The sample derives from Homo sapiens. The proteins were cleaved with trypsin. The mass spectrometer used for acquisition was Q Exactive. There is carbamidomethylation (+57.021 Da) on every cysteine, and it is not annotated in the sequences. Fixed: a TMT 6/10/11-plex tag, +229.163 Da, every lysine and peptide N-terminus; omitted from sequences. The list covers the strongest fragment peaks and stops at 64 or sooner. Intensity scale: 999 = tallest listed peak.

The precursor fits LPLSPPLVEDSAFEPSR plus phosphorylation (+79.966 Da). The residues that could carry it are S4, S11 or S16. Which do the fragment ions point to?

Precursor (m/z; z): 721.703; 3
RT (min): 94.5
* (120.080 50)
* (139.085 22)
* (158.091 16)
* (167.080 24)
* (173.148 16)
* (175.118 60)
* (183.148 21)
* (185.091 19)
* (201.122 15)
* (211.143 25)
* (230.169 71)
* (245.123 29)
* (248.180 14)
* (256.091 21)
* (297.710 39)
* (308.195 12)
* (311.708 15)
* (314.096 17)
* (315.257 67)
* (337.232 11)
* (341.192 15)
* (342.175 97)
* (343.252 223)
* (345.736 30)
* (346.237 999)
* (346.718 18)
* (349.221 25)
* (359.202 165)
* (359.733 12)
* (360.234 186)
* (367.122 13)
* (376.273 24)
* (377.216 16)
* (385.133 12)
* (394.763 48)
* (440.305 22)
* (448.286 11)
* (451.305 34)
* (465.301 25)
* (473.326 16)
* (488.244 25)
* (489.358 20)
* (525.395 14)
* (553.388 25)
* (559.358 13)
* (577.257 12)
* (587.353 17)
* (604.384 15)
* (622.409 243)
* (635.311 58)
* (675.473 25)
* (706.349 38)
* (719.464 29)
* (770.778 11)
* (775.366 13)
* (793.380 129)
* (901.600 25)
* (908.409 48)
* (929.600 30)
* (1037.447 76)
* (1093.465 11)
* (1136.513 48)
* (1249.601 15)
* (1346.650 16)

The signal assigned to y_7 at 793.380, y_8 at 908.409 and y_9 at 1037.447 is compatible with S4 and not with S11. With the modification on S4 there is a fit to y_3 at 359.202, y_7 at 793.380 and y_9 at 1037.447; with it on S16 there is not. The peptide is LPLS[Phospho]PPLVEDSAFEPSR, with the modification on S4.

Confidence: confident
Fragment assignments:
120.080  imm(F)
158.091  y_1-NH3
167.080  internal PS-H2O
175.118  y_1
183.148  internal PL-CO
185.091  internal PS
211.143  internal PL
230.169  whole tag
245.123  y_2-NH3
308.195  internal PPL
315.257  a_1
341.192  y_3-H2O
342.175  y_3-NH3
343.252  b_1
359.202  y_3
440.305  b_2
488.244  y_4
525.395  a_3
553.388  b_3
622.409  b_4-H3PO4
635.311  y_5
706.349  y_6
719.464  b_5-H3PO4
775.366  y_7-H2O
793.380  y_7
908.409  y_8
929.600  b_7-H3PO4
1037.447  y_9
1136.513  y_10
1249.601  y_11
1346.650  y_12